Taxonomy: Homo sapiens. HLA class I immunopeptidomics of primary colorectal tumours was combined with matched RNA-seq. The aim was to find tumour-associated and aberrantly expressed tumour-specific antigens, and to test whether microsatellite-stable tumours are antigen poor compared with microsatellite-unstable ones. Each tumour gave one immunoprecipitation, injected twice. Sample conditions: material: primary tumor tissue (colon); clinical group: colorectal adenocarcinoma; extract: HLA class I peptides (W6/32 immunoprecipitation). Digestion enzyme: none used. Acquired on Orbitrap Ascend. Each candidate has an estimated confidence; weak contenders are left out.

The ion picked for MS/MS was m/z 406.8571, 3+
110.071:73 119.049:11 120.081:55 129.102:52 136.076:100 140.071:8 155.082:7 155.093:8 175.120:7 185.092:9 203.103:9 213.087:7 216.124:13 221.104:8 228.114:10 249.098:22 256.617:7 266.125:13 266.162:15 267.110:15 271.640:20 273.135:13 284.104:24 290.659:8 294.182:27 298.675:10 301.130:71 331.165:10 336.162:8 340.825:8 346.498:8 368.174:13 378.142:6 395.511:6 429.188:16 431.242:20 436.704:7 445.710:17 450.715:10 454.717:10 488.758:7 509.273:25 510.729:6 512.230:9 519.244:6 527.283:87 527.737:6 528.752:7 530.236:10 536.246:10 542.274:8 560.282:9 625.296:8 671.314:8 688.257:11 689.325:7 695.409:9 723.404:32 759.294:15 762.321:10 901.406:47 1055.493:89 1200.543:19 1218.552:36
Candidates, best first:
  YHQTEEHKF, probability 0.99
Modified residues: none
Molecular formula: C55H75N15O17
Monoisotopic mass: 1217.5465 Da
Cleavages seen: 7 of 8
From protein: Piwi-like protein 1 (PIWIL1, Q96J94)
Neutral mass: 1217.549 Da
Peak annotations: imm(H) 110.071, imm(F) 120.081, imm(Y) 136.076, y3++ 216.124, EH-H2O internal 249.098, b4-H2O++ 256.617, HQ internal 266.125, HK internal 266.162, EH internal 267.110, y4-H2O++ 271.640, a2 273.135, y2 294.182, b2 301.130, y5-H2O++ 336.162, b3 429.188, y3 431.242, y7-H2O++ 450.715, b4-H2O 512.230, y8-H2O++ 519.244, b4 530.236, y4-H2O 542.274, y4 560.282, y5-H2O 671.314, y5 689.325, y7-NH3 901.406, y8 1055.493, precursor 1218.552